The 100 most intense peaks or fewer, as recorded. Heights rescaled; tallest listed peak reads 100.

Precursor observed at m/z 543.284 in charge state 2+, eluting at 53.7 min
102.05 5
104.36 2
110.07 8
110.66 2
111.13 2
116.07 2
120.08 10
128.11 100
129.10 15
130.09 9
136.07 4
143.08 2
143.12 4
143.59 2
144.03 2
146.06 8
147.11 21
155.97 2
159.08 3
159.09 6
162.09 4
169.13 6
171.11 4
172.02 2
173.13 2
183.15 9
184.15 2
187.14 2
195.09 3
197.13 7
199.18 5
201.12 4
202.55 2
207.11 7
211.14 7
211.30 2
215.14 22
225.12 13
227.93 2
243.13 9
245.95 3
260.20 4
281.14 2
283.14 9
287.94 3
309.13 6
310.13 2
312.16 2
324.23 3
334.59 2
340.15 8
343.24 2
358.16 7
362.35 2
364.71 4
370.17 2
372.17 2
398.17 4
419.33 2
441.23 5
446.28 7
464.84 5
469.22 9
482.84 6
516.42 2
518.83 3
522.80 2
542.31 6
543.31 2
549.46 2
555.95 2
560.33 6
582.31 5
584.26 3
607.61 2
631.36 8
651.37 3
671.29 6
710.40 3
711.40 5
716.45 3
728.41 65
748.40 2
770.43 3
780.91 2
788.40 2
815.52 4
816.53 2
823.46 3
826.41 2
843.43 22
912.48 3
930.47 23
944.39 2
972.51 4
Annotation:
- 147.11: y1+
- 260.20: y2+
- 446.28: y3+
- 631.36: y5+
- 728.41: y6+
- 364.71: y6++
- 843.43: y7+
- 930.47: y8+
- 243.13: b2+
- 358.16: b3+
- 129.10: y1-H2O+
- 130.09: y1-NH3+
- 542.31: y4-H2O+
- 826.41: y7-NH3+
- 225.12: b2-H2O+
- 340.15: b3-H2O+
- 128.11: a1+
- 215.14: a2+
- 283.14: internal PAN
- 372.17: internal ANW
- 398.17: internal DPAN
- 469.22: internal PANW
- 159.09: imm. W
- 543.31: y4-H2O+ iso1
Potential peptides:
1. [Acetyl]-LSDPANWLK (confidence 0.99)
Modified residues: acetylation on the N-terminus
Calculated mass: 1084.5553 Da
From protein: Cadherin-2 (CDH2, P19022)
Protein positions: 537-545
Species: Homo sapiens

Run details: Sample species: Homo sapiens. Digestion: trypsin. The fragmentation method was HCD.